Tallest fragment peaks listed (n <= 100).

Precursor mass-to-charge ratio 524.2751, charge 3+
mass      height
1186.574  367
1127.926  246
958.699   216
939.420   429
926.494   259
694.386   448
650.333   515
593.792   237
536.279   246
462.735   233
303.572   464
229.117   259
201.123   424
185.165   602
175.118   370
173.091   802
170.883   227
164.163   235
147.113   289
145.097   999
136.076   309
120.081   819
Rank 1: TAVLDFTEDYLKR, probability 0.99
PTMs: none
Theoretical neutral mass: 1569.8039 Da
Explained intensity: 67%
Bonds covered: 7 of 12
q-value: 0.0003
Species: Bos taurus
Measured neutral mass: 1569.803 Da
Annotation:
145.097,a2
120.081,imm. F
173.091,b2
650.333,y10^2
694.386,y5
201.123,int. LD-CO
175.118,y1
1186.574,y9
136.076,imm. Y
229.117,int. LD
536.279,y8^2
593.792,y9^2
462.735,y7^2

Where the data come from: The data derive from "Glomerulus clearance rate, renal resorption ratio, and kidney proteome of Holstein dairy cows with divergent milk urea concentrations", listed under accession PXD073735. Species of origin: Bos taurus. Experimental condition: strain: German Holstein; material: kidney cortex and medulla; medium: total mixed ration, 15% crude protein. Enzyme: trypsin. MS used: Q Exactive HF.